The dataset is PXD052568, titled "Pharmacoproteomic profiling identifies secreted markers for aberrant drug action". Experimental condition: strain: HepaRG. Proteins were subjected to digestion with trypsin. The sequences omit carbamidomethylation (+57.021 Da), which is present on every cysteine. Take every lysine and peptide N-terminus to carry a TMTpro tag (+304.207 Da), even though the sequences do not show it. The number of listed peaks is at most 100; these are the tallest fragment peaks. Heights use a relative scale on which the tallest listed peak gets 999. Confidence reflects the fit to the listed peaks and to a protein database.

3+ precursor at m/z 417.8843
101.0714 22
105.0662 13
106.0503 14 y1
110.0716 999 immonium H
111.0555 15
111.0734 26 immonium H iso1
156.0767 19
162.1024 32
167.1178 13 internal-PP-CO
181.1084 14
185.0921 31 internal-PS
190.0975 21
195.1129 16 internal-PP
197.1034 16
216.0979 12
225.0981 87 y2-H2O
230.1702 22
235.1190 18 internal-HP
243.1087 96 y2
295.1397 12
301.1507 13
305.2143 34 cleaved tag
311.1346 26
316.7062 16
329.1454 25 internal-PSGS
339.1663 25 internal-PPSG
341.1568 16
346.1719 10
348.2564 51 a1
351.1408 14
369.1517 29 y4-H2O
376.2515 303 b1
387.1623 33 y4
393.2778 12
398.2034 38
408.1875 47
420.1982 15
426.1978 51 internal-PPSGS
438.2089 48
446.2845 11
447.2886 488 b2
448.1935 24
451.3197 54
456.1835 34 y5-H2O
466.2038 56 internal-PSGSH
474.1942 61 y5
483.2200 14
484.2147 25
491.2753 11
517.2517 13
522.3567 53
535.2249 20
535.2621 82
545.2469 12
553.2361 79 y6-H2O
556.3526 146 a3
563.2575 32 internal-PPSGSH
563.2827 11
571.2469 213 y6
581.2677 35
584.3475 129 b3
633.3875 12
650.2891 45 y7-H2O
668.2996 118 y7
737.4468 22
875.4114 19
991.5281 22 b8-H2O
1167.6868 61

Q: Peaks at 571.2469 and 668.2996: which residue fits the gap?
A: For a gap of 97.0527, the match is proline (P), with residue mass 97.0528.

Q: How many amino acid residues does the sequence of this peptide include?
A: It contains 10 residues.

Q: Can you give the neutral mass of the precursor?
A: In daltons, 1250.631, from (m/z − 1.00728) × 3.

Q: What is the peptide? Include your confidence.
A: AAHPPSGSHS (confident, 99%)

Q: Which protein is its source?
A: Cystathionine gamma-lyase (CTH, P32929), residues 396 to 405.